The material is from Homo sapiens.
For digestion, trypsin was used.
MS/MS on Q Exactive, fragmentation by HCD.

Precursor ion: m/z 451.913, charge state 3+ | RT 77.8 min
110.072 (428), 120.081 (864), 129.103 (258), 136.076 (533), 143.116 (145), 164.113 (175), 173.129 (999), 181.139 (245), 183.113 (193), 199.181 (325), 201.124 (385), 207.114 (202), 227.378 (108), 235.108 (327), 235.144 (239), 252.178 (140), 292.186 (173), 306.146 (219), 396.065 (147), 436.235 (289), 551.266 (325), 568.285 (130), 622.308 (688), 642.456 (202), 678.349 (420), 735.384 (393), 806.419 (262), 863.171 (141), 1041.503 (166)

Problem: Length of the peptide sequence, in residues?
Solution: 13 residues.

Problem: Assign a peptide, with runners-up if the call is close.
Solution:
1. LSLSFALADGSHK(+8.01) 99%

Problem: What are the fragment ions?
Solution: y2 at 292.186, y4 at 436.235, y5 at 551.266, y6 at 622.308, y7 at 735.384, y8 at 806.419, b2 at 201.124, b2-H2O at 183.113, a2 at 173.129, internal SF-CO at 207.114, internal SF at 235.108, internal SFA at 306.146, immonium H at 110.072, immonium F at 120.081

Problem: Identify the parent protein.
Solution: 2',5'-phosphodiesterase 12 (PDE12, Q6L8Q7), residues 49 to 61.

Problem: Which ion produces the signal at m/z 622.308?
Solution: m/z 622.308 corresponds to y6, i.e. the last 6 residues (ADGSHK), charge 1+.